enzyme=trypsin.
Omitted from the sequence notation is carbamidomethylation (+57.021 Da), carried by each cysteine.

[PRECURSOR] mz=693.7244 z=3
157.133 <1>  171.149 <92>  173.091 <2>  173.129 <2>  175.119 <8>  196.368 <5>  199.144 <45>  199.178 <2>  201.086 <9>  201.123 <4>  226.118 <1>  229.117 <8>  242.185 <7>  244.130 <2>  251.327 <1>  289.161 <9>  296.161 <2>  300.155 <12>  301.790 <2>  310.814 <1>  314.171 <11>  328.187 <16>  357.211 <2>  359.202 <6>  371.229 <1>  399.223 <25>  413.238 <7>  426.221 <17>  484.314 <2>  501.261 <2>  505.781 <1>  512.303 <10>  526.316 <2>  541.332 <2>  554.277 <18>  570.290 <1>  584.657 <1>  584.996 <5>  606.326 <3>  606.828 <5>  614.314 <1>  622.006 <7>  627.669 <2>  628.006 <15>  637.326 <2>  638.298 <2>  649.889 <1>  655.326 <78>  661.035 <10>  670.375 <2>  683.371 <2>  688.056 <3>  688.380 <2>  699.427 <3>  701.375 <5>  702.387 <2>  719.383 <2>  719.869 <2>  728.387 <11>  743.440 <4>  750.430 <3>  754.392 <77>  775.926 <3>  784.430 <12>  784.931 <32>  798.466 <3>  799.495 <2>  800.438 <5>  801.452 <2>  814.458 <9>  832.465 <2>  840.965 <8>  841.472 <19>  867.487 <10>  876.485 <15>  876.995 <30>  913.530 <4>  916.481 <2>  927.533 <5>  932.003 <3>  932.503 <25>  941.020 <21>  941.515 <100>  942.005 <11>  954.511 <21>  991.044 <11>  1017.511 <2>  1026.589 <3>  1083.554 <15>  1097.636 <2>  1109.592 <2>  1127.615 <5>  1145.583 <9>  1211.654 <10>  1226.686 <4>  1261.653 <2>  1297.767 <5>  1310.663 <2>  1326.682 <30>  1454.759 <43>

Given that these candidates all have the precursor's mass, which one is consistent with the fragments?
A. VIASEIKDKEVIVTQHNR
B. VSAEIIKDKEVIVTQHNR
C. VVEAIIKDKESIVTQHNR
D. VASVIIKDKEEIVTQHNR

Best fit: C
Matched b and y fragment ions: 8 for A, 8 for B, 21 for C and 8 for D.

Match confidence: firm
Identified fragments: {"171.149": "a(2)", "173.091": "int. EA-CO", "173.129": "int. SI-CO", "175.119": "y(1)", "199.144": "b(2)", "201.086": "int. EA", "201.123": "int. SI", "229.117": "int. VE", "242.185": "int. IK", "244.130": "int. KD", "289.161": "y(2)", "296.161": "int. EAI-H2O", "300.155": "int. VEA", "314.171": "int. EAI", "328.187": "b(3)", "357.211": "int. IKD", "371.229": "a(4)", "399.223": "b(4)", "413.238": "int. VEAI", "426.221": "y(3)", "484.314": "a(5)", "512.303": "b(5)", "554.277": "y(4)", "606.326": "y(10)^2", "637.326": "y(5)-H2O", "638.298": "y(5)-NH3", "655.326": "y(5)", "688.056": "parent-NH3^3", "719.383": "y(12)-NH3^2", "754.392": "y(6)", "775.926": "y(13)-NH3^2", "784.430": "y(13)^2", "832.465": "y(14)-NH3^2", "840.965": "y(14)^2", "867.487": "y(7)", "876.485": "y(15)^2", "932.003": "y(16)-H2O^2", "932.503": "y(16)-NH3^2", "941.020": "y(16)^2", "954.511": "y(8)", "1083.554": "y(9)", "1211.654": "y(10)", "1326.682": "y(11)", "1454.759": "y(12)"}